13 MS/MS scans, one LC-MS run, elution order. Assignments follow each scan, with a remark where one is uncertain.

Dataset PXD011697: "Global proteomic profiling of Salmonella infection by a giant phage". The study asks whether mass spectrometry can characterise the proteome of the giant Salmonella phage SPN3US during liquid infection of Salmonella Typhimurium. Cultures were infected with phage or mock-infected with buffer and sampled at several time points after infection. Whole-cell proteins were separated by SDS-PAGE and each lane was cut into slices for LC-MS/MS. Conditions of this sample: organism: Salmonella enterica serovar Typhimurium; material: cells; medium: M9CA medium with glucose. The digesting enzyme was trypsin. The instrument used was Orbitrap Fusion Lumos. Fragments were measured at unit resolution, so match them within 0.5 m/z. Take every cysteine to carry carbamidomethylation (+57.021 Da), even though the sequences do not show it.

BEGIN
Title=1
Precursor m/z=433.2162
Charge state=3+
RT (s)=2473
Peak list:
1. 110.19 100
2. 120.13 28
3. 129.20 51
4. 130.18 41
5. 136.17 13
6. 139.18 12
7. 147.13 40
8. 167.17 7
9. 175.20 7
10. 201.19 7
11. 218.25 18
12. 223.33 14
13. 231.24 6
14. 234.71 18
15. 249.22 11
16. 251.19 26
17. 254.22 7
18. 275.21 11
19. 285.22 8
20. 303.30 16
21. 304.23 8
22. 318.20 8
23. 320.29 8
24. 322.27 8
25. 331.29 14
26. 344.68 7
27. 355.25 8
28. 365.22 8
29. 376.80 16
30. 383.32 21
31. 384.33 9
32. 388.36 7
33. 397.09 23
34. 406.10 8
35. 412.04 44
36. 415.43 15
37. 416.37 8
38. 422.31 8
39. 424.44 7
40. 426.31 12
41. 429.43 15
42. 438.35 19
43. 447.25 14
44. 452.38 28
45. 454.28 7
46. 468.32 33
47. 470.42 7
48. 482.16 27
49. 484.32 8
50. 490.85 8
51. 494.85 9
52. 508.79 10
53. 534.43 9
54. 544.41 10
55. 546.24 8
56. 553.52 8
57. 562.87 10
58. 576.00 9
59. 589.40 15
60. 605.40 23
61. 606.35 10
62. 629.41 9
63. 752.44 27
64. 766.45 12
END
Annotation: 110.19 (immonium H), 120.13 (immonium F), 129.20 (y1-H2O), 147.13 (y1), 201.19 (y2-NH3), 218.25 (y2), 231.24 (b2), 234.71 (y4²⁺), 303.30 (y5²⁺), 318.20 (b3), 331.29 (y3), 376.80 (y6²⁺), 426.31 (y7²⁺), 447.25 (b4), 468.32 (y4), 484.32 (b8²⁺), 490.85 (y8²⁺), 534.43 (y9²⁺), 546.24 (b5), 562.87 (y10²⁺), 605.40 (y5), 606.35 (y5+i), 752.44 (y6)
Peptide: [Delta:H(2)C(2)]-M[Oxidation]GSEVFHHLAK
P(correct): 90%
Competing matches: none in contention
Modifications: an acetaldehyde adduct on the N-terminus and oxidation on M1
Bonds covered: 10 of 10

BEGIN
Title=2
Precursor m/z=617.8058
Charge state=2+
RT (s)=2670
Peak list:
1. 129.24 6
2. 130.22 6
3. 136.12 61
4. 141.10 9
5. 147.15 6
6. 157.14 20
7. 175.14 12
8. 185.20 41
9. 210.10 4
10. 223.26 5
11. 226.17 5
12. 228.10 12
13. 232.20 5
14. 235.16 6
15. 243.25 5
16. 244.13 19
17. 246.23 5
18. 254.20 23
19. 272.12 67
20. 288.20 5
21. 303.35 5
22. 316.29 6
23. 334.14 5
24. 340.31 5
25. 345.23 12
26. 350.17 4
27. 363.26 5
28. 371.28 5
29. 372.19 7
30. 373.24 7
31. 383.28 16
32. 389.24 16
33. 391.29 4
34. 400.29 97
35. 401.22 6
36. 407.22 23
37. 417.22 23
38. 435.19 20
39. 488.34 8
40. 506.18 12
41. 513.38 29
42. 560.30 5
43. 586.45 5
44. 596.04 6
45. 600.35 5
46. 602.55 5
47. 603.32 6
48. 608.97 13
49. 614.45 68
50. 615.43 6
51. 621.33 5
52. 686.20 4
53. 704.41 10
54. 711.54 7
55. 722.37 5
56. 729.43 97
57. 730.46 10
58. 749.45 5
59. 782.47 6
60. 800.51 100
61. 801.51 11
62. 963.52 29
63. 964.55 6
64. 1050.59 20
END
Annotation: 136.12 (immonium Y), 157.14 (a2 or y1-H2O), 175.14 (y1), 185.20 (b2), 232.20 (y2), 244.13 (a3), 254.20 (b3-H2O), 272.12 (b3), 303.35 (y3), 383.28 (y4-NH3), 400.29 (y4), 401.22 (y4+i), 407.22 (a4), 417.22 (b4-H2O), 435.19 (b4), 488.34 (b5-H2O), 506.18 (b5), 513.38 (y5), 603.32 (b6-H2O), 608.97 (prec-H2O²⁺), 614.45 (y6), 615.43 (y6+i), 621.33 (b6), 704.41 (b7-H2O), 722.37 (b7), 729.43 (y7), 730.46 (y7+i), 782.47 (y8-H2O), 800.51 (y8), 801.51 (y8+i), 963.52 (y9), 964.55 (y9+i), 1050.59 (y10)
Peptide: [Delta:H(2)C(2)]-TGSYADTLPAGR
P(correct): 85%
Competing matches: none in contention
Modifications: an acetaldehyde adduct on the N-terminus
Bonds covered: 10 of 11

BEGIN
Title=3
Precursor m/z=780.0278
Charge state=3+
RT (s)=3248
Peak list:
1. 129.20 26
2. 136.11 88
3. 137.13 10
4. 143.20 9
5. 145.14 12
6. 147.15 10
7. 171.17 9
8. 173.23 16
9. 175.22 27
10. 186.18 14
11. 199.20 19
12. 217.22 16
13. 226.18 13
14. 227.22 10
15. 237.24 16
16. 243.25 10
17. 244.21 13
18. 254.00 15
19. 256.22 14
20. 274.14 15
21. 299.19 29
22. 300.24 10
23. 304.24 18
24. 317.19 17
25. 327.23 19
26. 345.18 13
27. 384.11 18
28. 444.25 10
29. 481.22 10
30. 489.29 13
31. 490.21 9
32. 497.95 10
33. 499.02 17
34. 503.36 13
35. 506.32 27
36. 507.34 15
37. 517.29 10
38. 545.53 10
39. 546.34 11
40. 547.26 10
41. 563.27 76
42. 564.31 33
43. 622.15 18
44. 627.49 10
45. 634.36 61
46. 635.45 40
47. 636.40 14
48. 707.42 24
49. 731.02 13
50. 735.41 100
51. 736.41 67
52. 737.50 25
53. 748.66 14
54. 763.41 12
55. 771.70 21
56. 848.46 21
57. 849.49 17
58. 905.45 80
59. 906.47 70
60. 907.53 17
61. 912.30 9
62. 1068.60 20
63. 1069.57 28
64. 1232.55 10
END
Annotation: 136.11 (immonium Y), 175.22 (y1), 199.20 (b2-H2O), 217.22 (b2), 256.22 (b3-H2O), 274.14 (b3), 317.19 (a4), 345.18 (b4), 384.11 (b5-H2O), 506.32 (y4), 517.29 (b6), 546.34 (y5-NH3), 563.27 (y5), 564.31 (y5+i), 634.36 (y6), 735.41 (y7), 848.46 (y8), 905.45 (y9), 1068.60 (y10)
Peptide: TN[Deamidated]GAGDYNKGQYYGITAGPAYR
P(correct): 99%
Competing matches: none in contention
Modifications: deamidation on N2
Bonds covered: 12 of 21

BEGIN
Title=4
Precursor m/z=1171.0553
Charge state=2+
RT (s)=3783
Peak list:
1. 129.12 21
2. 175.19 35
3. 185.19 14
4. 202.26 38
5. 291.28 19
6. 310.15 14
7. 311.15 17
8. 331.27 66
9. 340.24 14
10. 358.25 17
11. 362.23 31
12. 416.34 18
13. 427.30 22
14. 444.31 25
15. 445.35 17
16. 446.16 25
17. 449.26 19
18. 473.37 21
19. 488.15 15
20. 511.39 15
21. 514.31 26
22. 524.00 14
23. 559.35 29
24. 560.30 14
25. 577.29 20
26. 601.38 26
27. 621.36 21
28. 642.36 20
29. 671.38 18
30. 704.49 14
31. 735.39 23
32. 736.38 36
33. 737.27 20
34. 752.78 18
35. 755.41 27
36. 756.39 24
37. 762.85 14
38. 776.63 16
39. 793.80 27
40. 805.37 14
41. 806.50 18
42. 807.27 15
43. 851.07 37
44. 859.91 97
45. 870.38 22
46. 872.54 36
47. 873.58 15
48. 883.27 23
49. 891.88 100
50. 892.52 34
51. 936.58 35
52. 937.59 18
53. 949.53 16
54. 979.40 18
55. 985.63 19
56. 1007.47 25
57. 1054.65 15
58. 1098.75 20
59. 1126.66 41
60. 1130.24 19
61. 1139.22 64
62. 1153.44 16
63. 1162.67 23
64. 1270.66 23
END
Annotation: 175.19 (y1), 185.19 (b2-NH3), 202.26 (b2), 331.27 (b3), 416.34 (y3), 427.30 (b4-NH3), 444.31 (b4), 559.35 (b5), 560.30 (b5+i), 601.38 (y5), 736.38 (y13²⁺), 755.41 (b7), 870.38 (b8), 891.88 (y16²⁺), 936.58 (y8), 937.59 (y8+i), 949.53 (y17²⁺), 1007.47 (b9), 1162.67 (y10)
Peptide: SNELDPVN[Deamidated]HGDLITSM[Oxidation]GQLQR
P(correct): 98%
Competing matches: none in contention
Modifications: deamidation on N8 and oxidation on M16
Bonds covered: 12 of 20

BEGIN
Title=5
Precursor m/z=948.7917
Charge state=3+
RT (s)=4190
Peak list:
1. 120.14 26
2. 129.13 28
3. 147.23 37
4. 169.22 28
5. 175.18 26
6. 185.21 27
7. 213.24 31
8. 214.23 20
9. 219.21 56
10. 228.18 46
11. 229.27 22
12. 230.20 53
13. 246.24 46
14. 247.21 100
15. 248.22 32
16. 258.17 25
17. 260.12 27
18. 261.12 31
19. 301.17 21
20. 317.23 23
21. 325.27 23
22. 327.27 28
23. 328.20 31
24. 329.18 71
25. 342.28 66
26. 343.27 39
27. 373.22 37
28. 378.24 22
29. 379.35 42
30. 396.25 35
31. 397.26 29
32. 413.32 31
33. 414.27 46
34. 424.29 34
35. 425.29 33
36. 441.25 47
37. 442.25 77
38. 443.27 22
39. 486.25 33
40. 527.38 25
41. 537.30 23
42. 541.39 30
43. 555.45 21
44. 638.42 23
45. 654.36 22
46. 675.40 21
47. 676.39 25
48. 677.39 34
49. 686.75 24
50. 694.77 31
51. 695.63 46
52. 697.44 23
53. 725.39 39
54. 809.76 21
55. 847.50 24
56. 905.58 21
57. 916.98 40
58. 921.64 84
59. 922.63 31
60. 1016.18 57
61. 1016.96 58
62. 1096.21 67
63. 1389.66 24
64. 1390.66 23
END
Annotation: 120.14 (immonium F), 129.13 (y1-H2O), 147.23 (y1), 228.18 (b2), 246.24 (y2), 317.23 (y3), 325.27 (b3-H2O), 424.29 (b4-H2O), 442.25 (b4), 443.27 (b4+i), 527.38 (a5), 537.30 (b5-H2O), 555.45 (b5), 638.42 (y6), 654.36 (b6), 725.39 (y7), 809.76 (y15²⁺), 921.64 (y9), 922.63 (y9+i), 1016.18 (y19²⁺), 1096.21 (y20²⁺)
Peptide: INN[Deamidated]VLVCPNSNCISHAEPVSSSFAVK
P(correct): 50%
Competing matches: IN[Deamidated]NVLVCPNSNCISHAEPVSSSFAVK (prob. 45%)
The doubt is over which residue is modified.

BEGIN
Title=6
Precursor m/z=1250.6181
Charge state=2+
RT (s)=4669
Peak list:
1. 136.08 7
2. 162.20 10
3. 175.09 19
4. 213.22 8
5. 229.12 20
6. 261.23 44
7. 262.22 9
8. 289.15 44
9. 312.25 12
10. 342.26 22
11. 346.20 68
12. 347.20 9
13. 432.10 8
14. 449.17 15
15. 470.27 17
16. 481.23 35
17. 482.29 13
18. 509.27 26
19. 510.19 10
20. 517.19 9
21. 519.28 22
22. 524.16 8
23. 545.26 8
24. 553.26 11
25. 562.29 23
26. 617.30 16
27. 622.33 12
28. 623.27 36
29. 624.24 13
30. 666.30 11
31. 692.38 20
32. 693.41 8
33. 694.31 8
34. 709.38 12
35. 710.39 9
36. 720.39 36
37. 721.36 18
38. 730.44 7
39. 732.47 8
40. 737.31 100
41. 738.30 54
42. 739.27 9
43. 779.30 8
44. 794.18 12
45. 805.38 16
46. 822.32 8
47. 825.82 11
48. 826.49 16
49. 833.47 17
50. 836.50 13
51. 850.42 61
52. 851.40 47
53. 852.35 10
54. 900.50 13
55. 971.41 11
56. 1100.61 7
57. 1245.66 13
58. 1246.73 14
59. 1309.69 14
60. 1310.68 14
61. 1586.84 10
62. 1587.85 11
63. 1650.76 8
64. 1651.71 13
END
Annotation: 136.08 (immonium Y), 175.09 (y1), 261.23 (a2), 289.15 (b2), 312.25 (y2), 346.20 (b3), 470.27 (y4), 481.23 (a4), 509.27 (b4), 510.19 (b4+i), 617.30 (y5), 623.27 (b5), 624.24 (b5+i), 709.38 (a6), 730.44 (y6), 737.31 (b6), 738.30 (b6+i), 822.32 (a7), 833.47 (b7-NH3), 850.42 (b7), 900.50 (y8), 971.41 (y9), 1309.69 (y12), 1310.68 (y12+i), 1650.76 (y15)
Peptide: [Delta:H(2)C(2)]-VYGYNNIPDEPIQAGLIM[Oxidation]GTHR
P(correct): 90%
Competing matches: none in contention
Modifications: an acetaldehyde adduct on the N-terminus and oxidation on M18
Bonds covered: 14 of 21

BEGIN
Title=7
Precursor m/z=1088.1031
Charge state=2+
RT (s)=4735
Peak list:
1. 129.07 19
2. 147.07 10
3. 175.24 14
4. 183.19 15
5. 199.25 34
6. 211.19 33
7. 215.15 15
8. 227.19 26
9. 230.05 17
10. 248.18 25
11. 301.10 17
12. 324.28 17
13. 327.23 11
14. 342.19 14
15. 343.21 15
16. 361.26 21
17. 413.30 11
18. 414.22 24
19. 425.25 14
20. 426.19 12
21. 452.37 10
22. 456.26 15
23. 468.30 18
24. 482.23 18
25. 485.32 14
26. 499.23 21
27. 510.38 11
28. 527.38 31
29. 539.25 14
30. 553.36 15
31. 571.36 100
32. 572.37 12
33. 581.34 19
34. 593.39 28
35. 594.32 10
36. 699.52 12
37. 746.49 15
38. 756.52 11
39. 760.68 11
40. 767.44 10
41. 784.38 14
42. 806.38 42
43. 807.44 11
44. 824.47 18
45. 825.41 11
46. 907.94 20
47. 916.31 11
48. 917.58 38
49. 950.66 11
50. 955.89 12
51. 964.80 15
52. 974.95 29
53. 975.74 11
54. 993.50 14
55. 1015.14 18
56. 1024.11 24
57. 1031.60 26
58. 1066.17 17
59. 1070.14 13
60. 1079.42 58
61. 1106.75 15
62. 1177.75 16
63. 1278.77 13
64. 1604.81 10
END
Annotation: -
Peptide: no confident match

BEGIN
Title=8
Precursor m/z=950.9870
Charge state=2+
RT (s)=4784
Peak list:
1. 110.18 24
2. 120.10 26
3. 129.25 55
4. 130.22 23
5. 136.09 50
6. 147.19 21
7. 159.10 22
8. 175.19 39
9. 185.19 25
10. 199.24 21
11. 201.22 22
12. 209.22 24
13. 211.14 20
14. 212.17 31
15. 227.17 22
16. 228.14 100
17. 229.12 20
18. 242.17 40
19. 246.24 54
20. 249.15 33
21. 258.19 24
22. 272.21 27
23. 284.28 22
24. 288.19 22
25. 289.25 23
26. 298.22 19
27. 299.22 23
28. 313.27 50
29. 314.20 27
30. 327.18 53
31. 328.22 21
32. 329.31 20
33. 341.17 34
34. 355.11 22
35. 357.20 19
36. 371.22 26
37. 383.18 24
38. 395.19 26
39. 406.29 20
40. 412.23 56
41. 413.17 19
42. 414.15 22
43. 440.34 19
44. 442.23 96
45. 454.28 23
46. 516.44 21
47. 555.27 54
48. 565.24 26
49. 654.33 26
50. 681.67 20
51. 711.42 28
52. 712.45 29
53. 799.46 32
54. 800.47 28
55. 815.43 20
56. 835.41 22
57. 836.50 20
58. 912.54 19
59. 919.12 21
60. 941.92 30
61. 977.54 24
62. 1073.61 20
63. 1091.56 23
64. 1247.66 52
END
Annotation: 147.19 (y1), 185.19 (b2), 242.17 (b3), 258.19 (y2-NH3), 313.27 (b4), 414.15 (a5), 442.23 (b5), 516.44 (y4), 555.27 (b6), 654.33 (b7), 711.42 (b8), 815.43 (y7), 912.54 (y8-H2O), 941.92 (prec-H2O²⁺), 1247.66 (y11)
Peptide: [Acetyl]-AAGAELVGMEDLADQIKK
P(correct): 90%
Competing matches: none in contention
Modifications: acetylation on the N-terminus
Bonds covered: 10 of 17

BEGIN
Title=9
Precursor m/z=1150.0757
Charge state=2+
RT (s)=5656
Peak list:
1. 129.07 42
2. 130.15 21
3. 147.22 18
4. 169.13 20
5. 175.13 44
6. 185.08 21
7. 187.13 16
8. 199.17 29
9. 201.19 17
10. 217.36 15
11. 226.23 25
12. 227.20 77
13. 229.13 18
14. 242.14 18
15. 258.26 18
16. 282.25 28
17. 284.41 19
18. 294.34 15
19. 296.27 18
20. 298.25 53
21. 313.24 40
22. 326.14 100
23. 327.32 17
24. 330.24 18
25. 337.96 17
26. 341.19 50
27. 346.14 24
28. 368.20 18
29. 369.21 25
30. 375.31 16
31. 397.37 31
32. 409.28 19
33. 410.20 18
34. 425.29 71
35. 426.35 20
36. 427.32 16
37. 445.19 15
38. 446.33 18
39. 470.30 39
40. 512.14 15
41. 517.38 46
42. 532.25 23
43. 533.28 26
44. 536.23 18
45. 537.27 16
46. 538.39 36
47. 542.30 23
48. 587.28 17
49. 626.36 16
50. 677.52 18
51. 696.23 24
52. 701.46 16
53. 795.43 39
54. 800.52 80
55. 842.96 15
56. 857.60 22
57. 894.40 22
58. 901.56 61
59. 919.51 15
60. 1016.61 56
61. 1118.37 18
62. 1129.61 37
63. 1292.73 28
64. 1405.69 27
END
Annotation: 175.13 (y1), 185.08 (b2), 242.14 (b3), 313.24 (a4), 341.19 (b4), 375.31 (y3), 446.33 (y4), 470.30 (b5), 517.38 (y5), 696.23 (b7), 795.43 (b8), 800.52 (y8), 894.40 (b9), 901.56 (y9), 1016.61 (y10), 1129.61 (y11), 1292.73 (y12), 1405.69 (y13)
Peptide: SN[Ammonia-loss]GVEPEVVLYLDTPADAATVR
P(correct): 70%
Competing matches: none in contention

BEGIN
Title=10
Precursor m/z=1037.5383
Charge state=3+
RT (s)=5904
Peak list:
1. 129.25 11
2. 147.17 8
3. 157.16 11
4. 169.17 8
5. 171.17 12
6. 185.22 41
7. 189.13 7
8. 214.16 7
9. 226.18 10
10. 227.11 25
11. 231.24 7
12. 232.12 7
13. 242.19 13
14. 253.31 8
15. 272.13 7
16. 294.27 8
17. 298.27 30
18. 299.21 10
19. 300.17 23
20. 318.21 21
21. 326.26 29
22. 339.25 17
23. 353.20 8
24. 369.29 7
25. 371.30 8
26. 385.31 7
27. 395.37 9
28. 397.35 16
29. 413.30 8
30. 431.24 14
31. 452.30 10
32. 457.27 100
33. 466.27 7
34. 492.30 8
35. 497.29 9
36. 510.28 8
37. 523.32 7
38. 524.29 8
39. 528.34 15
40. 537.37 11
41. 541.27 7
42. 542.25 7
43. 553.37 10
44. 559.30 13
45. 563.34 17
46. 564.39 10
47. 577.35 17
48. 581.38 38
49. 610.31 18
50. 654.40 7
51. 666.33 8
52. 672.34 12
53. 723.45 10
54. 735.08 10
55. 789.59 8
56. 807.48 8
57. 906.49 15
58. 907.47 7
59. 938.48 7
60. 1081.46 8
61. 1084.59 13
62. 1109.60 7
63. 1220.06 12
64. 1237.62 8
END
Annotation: 129.25 (y1-H2O), 147.17 (y1), 157.16 (a2), 185.22 (b2), 294.27 (y2), 298.27 (b3), 369.29 (a4), 397.35 (b4), 537.37 (y4), 541.27 (y9²⁺), 666.33 (y5), 1081.46 (y9), 1084.59 (y19²⁺), 1237.62 (y11)
Peptide: IAIVNM[Oxidation]GNLFQQVAQKTGVSNTLENEFK as its M+1 isotope
P(correct): 90%
Competing matches: none in contention
Modifications: oxidation on M6
Bonds covered: 10 of 27

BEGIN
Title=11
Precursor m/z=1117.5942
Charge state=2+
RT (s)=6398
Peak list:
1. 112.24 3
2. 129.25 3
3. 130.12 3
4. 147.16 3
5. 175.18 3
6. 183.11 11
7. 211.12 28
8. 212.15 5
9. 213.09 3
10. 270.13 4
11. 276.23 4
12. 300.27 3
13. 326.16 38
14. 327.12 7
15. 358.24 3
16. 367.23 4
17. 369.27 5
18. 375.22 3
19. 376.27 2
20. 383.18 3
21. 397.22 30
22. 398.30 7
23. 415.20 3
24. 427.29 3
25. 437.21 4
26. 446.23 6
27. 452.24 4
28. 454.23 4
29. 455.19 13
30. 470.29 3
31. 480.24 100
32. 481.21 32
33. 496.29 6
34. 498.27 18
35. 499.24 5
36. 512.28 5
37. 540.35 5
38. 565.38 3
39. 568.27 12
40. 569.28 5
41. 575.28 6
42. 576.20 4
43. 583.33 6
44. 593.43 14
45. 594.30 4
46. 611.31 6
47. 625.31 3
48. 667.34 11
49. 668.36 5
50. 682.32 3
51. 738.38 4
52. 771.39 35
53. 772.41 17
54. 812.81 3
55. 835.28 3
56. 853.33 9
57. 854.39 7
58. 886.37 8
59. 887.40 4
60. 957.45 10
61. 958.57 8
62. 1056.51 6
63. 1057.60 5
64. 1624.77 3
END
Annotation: 147.16 (y1), 183.11 (a2), 211.12 (b2), 276.23 (y2), 326.16 (b3), 358.24 (y3-NH3), 369.27 (a4), 375.22 (y3), 397.22 (b4), 398.30 (b4+i), 446.23 (y4), 470.29 (a5), 480.24 (b5-H2O), 481.21 (b5-H2O+i), 498.27 (b5), 499.24 (b5+i), 575.28 (y5), 583.33 (a6), 593.43 (b6-H2O), 611.31 (b6), 771.39 (y7), 772.41 (y7+i), 886.37 (y8), 887.40 (y8+i), 957.45 (y9), 1056.51 (y10), 1057.60 (y10+i)
Peptide: [Delta:H(2)C(2)]-IADATLPLDELVADPVEAVEK
P(correct): 90%
Competing matches: none in contention
Modifications: an acetaldehyde adduct on the N-terminus
Bonds covered: 14 of 20

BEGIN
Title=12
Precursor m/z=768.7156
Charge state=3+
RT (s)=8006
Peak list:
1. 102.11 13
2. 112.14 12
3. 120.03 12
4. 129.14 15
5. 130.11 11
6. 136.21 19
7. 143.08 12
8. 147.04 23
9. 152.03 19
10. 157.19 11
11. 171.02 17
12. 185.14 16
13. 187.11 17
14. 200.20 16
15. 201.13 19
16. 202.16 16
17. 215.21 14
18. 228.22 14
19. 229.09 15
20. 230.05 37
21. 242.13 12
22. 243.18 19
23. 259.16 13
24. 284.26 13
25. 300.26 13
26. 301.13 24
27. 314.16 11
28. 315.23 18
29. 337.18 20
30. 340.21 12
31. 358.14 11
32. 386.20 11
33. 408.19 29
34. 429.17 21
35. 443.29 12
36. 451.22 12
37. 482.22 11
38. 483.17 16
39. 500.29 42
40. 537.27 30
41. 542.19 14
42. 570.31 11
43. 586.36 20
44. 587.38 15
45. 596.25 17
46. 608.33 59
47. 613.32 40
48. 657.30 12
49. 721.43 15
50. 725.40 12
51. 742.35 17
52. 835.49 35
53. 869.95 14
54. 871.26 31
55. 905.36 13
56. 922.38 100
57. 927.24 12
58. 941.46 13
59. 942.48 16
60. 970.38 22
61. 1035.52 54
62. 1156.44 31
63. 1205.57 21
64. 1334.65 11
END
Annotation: 129.14 (y1-H2O), 147.04 (y1), 230.05 (b2), 301.13 (b3), 337.18 (y2), 408.19 (y3), 429.17 (b4), 482.22 (b5-H2O), 483.17 (b5-NH3), 500.29 (b5), 537.27 (y4), 596.25 (b6-NH3), 608.33 (y5), 613.32 (b6), 721.43 (y6), 742.35 (b7), 835.49 (y7), 871.26 (b8), 905.36 (y8-NH3), 922.38 (y8), 970.38 (b9), 1035.52 (y9), 1156.44 (b11), 1205.57 (y11), 1334.65 (y12)
Peptide: NDAQAIEEVEGLLSNIAEAW[Trp->Kynurenin]K
P(correct): 90%
Competing matches: none in contention
Modifications: oxidation to kynurenine on W20
Bonds covered: 19 of 20

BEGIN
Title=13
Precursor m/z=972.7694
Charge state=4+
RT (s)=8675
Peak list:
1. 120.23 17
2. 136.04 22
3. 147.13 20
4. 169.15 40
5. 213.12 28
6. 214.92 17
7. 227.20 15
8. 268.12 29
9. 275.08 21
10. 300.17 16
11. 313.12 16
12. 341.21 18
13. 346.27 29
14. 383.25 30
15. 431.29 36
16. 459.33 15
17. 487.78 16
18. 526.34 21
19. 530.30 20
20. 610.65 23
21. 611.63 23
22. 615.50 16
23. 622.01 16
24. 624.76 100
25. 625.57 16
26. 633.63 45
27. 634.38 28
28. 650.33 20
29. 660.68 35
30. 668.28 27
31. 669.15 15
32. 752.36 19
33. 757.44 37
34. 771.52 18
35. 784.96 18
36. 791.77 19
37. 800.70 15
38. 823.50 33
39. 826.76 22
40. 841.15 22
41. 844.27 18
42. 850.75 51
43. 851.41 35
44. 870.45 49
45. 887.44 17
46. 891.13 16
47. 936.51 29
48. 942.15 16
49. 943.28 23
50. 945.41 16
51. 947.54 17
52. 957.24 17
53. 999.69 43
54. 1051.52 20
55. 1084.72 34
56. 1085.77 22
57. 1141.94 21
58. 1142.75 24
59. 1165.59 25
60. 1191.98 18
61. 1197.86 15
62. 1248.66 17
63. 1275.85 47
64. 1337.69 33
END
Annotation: -
Peptide: no confident match